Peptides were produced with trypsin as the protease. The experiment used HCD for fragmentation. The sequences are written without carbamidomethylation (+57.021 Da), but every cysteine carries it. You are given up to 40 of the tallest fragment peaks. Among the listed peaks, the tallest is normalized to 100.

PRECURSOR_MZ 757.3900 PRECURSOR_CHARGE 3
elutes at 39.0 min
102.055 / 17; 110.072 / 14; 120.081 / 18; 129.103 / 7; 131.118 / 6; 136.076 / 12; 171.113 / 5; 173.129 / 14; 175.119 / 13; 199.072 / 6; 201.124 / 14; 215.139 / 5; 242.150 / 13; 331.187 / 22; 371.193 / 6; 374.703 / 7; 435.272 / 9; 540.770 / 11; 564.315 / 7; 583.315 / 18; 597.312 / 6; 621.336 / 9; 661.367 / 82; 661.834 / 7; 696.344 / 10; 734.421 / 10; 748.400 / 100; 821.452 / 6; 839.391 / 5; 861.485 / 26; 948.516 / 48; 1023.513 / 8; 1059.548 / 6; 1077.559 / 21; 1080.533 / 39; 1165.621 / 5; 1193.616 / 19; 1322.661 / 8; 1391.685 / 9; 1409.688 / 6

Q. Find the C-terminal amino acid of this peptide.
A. Arginine, symbol R.

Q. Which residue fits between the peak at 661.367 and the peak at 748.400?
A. Delta = 87.033; match: serine (S) (residue mass 87.032).

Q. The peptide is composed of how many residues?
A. Length: 20 residues.

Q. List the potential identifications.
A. LQELHLSSN[+0.9840]GLESLSPEFLR, good

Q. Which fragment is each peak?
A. y1 = 175.119; y3 = 435.272; y4 = 564.315; y5 = 661.367; y5(2+) = 331.187; y6 = 748.400; y6(2+) = 374.703; y7 = 861.485; y8 = 948.516; y9 = 1077.559; b2 = 242.150; b3 = 371.193; b5 = 621.336; b6 = 734.421; b7 = 821.452; b9 = 1023.513; b10 = 1080.533; b10(2+) = 540.770; b11 = 1193.616; b11(2+) = 597.312; b12 = 1322.661; b12(2+) = 661.834; b13 = 1409.688; y9-H2O = 1059.548; b13-H2O = 1391.685; b13-H2O(2+) = 696.344; a11 = 1165.621; internal GL = 171.113; internal LS-CO = 173.129; internal LS = 201.124; imm E = 102.055; imm H = 110.072; imm F = 120.081

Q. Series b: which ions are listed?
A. b2, b3, b5, b6, b7, b9, b10, b11, b12 and b13.

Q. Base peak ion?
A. The ion y6 gives the peak at m/z 748.400; it corresponds to the last 6 residues (SPEFLR), charge 1+.

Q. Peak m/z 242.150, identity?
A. You are looking at b2 at m/z 242.150, which corresponds to the first 2 residues (LQ), charge 1+.

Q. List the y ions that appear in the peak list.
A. y1, y3, y4, y5, y6, y7, y8 and y9.